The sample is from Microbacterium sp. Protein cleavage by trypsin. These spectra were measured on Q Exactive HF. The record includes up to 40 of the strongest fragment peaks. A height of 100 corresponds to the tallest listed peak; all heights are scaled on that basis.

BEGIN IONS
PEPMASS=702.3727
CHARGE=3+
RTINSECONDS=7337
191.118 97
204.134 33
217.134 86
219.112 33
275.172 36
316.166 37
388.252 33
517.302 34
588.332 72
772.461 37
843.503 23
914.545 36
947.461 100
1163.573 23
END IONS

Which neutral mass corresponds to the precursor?
Multiplying (m/z − 1.00728) by 3 gives a neutral mass of 2104.096 Da.

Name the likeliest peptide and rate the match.
#1 AFQSDRLEPFAAALAELAGK, 0.99

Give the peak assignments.
191.118: a2, 204.134: y2, 219.112: b2, 275.172: y3, 316.166: int(PFA), 388.252: y4, 517.302: y5, 588.332: y6, 772.461: y8, 843.503: y9, 914.545: y10, 947.461: b8

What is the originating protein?
ornithine aminotransferase (rocD, A0AAJ5VAC7, Microbacterium maritypicum), residues 79 to 98.

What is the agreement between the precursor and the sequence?
The error is +0.5 ppm relative to the theoretical m/z of 702.3724.